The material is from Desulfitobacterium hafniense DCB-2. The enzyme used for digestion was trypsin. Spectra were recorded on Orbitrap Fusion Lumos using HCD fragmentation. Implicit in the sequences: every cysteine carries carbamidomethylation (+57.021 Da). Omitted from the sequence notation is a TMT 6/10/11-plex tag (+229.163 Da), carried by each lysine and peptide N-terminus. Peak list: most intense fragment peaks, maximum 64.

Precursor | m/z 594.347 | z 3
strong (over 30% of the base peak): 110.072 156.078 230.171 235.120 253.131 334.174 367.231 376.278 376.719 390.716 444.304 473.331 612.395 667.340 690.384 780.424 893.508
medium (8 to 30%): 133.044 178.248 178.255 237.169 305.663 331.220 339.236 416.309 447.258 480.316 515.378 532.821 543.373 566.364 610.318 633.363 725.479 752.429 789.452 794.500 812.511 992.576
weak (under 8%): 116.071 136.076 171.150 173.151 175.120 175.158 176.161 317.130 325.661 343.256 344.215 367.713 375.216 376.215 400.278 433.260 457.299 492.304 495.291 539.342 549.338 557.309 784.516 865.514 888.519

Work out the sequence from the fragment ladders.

The precursor at m/z 594.347, charge 3+, has a neutral mass of 1780.019 Da.

y ions: C-terminus first, starting mass water plus a proton (19.018):
y1 376.278: +357.260 = K(+229.16)
y2 473.331: +97.053 = P
y3 633.363: +160.032 = C(+57.02)
y4 690.384: +57.021 = G
y5 789.452: +99.068 = V
y6 888.519: +99.067 = V
Difference between MH+ and the last y ion: 892.51 = residues left unassigned

The b ions, taken from the N-terminus, build up from a proton (1.007):
b1 367.231: +366.224 = H with the terminal +229.16
b2 495.291: +128.060 = Q
b3 610.318: +115.027 = D
b4 667.340: +57.022 = G
b5 780.424: +113.084 = L/I
b6 893.508: +113.084 = L/I
b7 992.576: +99.068 = V

Peptide match HQDGLLVVGCPK; calc. mass 1780.007 Da. The mass differences alone cannot distinguish L from I.

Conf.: 0.99
Fragment ions: [(110.07, "immonium H"), (133.04, "immonium C(cam)"), (230.17, "cleaved tag"), (237.17, "y2++"), (305.66, "b3++"), (317.13, "internal VGC"), (325.66, "b4-NH3++"), (334.17, "b4++"), (339.24, "a1+"), (367.23, "b1+"), (376.28, "y1+"), (390.72, "b5++"), (447.26, "b6++"), (473.33, "y2+"), (495.29, "b2+"), (549.34, "y8-NH3++"), (610.32, "b3+"), (633.36, "y3+"), (667.34, "b4+"), (690.38, "y4+"), (752.43, "a5+"), (780.42, "b5+"), (789.45, "y5+"), (865.51, "a6+"), (888.52, "y6+"), (893.51, "b6+"), (992.58, "b7+")]